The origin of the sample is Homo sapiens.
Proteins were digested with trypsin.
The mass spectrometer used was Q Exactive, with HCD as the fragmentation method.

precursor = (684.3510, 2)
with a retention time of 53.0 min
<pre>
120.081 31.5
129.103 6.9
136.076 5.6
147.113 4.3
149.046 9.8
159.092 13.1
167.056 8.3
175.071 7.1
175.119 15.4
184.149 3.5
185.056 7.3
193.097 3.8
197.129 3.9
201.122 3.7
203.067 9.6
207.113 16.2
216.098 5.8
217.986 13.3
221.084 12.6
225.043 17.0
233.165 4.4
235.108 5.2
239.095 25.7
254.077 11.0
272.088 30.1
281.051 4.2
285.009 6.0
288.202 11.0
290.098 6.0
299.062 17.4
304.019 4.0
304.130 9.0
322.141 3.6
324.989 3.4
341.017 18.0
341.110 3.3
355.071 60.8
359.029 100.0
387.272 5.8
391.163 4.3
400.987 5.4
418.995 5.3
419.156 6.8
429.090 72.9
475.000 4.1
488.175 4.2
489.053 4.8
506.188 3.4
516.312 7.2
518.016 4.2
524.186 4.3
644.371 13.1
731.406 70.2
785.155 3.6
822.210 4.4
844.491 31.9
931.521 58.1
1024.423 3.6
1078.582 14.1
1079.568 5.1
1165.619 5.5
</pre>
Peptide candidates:
  DSSFSLSQEVLR, 0.90
Modifications: none
Calculated mass: 1366.6729 Da
Mass error: +10.7 ppm
Intensity explained: 40%
Bonds covered: 10 of 11
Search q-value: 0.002
From protein: Stimulator of interferon genes protein (STING1, Q86WV6)
Neutral mass: 1366.687 Da
Specificity: one end was not made by the enzyme
Order taken from the database: D1-S2
Labelled peaks:
731.406: y6
931.521: y8
844.491: y7
120.081: imm F
272.088: b3-H2O
175.119: y1
1078.582: y9
644.371: y5
288.202: y2
203.067: b2
304.130: SSF-H2O internal
185.056: b2-H2O
516.312: y4
175.071: a2
419.156: b4-H2O
290.098: b3
387.272: y3
1165.619: y10
322.141: SSF internal
506.188: b5-H2O